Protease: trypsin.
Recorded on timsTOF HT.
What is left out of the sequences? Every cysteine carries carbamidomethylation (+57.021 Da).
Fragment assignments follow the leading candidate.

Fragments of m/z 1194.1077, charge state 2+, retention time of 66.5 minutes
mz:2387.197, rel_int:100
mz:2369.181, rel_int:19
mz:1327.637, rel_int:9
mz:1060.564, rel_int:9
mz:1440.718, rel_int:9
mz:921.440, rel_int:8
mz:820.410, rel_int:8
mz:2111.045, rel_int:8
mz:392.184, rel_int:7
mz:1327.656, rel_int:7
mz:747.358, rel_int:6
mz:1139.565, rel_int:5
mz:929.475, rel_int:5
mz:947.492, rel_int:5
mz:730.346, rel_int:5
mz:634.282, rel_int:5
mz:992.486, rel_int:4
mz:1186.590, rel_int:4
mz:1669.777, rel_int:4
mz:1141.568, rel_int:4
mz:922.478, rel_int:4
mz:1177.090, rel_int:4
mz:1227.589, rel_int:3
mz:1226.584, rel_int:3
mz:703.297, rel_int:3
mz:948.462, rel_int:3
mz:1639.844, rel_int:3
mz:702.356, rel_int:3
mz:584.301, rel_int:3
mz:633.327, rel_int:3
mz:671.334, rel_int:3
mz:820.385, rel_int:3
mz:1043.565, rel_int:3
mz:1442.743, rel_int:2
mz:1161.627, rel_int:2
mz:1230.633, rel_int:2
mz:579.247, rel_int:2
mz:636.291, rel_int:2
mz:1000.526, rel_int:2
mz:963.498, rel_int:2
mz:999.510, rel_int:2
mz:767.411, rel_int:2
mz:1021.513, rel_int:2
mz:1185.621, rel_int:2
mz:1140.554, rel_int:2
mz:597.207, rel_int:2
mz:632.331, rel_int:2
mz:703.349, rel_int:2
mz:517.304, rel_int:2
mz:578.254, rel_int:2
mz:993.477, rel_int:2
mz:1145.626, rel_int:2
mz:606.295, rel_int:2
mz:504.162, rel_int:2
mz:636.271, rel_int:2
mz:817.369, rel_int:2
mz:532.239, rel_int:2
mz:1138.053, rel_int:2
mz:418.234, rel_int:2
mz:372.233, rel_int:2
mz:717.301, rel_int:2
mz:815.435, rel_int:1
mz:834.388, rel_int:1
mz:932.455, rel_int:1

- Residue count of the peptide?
  23 residues long.

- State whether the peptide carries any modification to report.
  No reportable modification.

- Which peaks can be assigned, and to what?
  418.234 is y4, 517.304 is y5 +V, 632.331 is y6 +D, 820.410 is y8 +ST, 921.440 is y9 +T, 992.486 is y10 +A, 1139.565 is y11 +F, 1226.584 is y12 +S, 1327.637 is y13 +T, 1440.718 is y14 +L, 2111.045 is y21, 392.184 is b3 +IYD, 634.282 is b6 +ANG, 747.358 is b7 +L, 834.388 is b8 +S, 947.492 is b9 +L, 1060.564 is b10 +L, 1161.627 is b11 +T, 730.346 is b7-NH3, 817.369 is b8-NH3, 929.475 is b9-H2O, 1230.633 is b12-H2O, 2387.197 is parent, 1227.589 is y12 M+1

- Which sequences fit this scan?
  IYDANGLSLLTSFATSTDVAEAK
Confidence: very high

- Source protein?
  LVIVD repeat-containing protein (D1632_05215, A0A3M7LEA9), residues 254 to 276 (other genes whose proteins hold it: 1).

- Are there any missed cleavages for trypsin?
  It has none.

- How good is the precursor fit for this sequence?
  The calculated m/z comes out at 1194.1025, for an error of +4.4 ppm.

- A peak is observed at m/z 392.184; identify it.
  The m/z 392.184 peak is b3, meaning the first 3 residues (IYD), charge 1+.